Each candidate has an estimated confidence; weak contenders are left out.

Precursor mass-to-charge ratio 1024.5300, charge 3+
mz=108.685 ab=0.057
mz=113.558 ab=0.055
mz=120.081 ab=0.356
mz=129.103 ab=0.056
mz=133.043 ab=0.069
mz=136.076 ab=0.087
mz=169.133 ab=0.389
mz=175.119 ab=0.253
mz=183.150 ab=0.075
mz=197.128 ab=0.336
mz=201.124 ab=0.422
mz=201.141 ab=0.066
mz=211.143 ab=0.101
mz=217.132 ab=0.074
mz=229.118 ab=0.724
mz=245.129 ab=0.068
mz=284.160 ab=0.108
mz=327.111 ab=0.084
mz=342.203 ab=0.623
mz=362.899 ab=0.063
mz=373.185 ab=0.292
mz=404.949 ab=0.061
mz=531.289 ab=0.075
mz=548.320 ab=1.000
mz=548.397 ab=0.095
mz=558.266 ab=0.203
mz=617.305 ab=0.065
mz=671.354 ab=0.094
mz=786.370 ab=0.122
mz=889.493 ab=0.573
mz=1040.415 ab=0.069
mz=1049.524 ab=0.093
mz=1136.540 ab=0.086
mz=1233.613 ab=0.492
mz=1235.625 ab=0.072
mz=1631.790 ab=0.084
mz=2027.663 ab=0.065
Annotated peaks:
- 548.32: y(4)
- 229.12: b(2)
- 342.20: b(3)
- 889.49: y(7)
- 1233.61: y(10)
- 201.12: a(2)
- 169.13: int(PV-28)
- 120.08: Imm-F
- 197.13: int(PV)
- 373.19: int(PFQ)
- 175.12: y(1)
- 558.27: int(PFQGQ)
- 284.16: int(PVS)
- 211.14: int(LP)
- 671.35: int(PFQGQL)
- 1049.52: y(8)
- 136.08: Imm-Y
- 183.15: int(LP-28)
- 531.29: y(4)-17
- 217.13: int(PF-28)
- 133.04: Imm-C(cam)
- 245.13: int(PF)
- 617.31: y(10)(2+)
Peptide matches:
#1 DILLPFQGQLDSIPVSNPSC[Carbamidomethyl]PMIPLYR selected as M+1 (prob. 0.85)
Modified residues: carbamidomethylation on C20; Monoisotopic mass: 3069.5668 Da; Explained intensity: 86%; Bond coverage: 7 of 26; From protein: Carboxypeptidase M (CPM, P14384); Species: Homo sapiens; Observed mass: 3070.568 Da (M+1 peak); Order not shown by the fragments: D1-I2, L4-N17, P18-S19, P21-I23, P24-Y26

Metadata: organism=Homo sapiens. The sample: material: tumor-near breast tissue section; clinical group: breast adenocarcinoma; method: label-free LC-MS/MS, Q Exactive. Enzyme: trypsin. How were the ions fragmented? By HCD.